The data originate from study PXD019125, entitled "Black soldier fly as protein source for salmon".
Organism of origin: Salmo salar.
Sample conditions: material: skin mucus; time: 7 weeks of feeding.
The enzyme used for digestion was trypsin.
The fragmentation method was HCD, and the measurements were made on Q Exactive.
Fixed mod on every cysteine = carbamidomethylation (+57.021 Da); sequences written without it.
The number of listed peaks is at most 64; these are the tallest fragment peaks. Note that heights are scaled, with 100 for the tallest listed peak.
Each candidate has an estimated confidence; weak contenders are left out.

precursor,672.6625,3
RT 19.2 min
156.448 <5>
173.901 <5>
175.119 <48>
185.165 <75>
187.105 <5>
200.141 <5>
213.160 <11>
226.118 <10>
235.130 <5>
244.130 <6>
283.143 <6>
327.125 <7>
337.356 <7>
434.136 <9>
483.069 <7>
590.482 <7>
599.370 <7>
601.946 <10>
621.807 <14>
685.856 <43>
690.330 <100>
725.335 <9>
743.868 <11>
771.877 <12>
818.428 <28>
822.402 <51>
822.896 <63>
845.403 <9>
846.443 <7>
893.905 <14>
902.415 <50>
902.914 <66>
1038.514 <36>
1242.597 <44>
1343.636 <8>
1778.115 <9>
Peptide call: VLCTGDKGFGYKGSSFHR
Probability correct: 99%
Modifications: only the fixed ones
Elemental formula: C89H134N26O26S
Calculated mass: 2014.9683 Da
Error: -1.3 ppm
Share of listed intensity explained: 76%
Precursor neutral mass: 2014.966 Da
Assigned peaks:
156.448 <5> ?
173.901 <5> ?
175.119 <48> y(1)
185.165 <75> a(2)
187.105 <5> ?
200.141 <5> ?
213.160 <11> b(2)
226.118 <10> ?
235.130 <5> ?
244.130 <6> internal-DK
283.143 <6> ?
327.125 <7> ?
337.356 <7> ?
434.136 <9> internal-CTGD
483.069 <7> ?
590.482 <7> ?
599.370 <7> ?
601.946 <10> y(16)+++
621.807 <14> y(11)++
685.856 <43> y(12)++
690.330 <100> y(6)
725.335 <9> ?
743.868 <11> ?
771.877 <12> y(14)++
818.428 <28> y(7)
822.402 <51> y(15)++
822.896 <63> ?
845.403 <9> ?
846.443 <7> ?
893.905 <14> y(16)-NH3++
902.415 <50> y(16)++
902.914 <66> y(16)++ isotope
1038.514 <36> y(9)
1242.597 <44> y(11)
1343.636 <8> ?
1778.115 <9> ?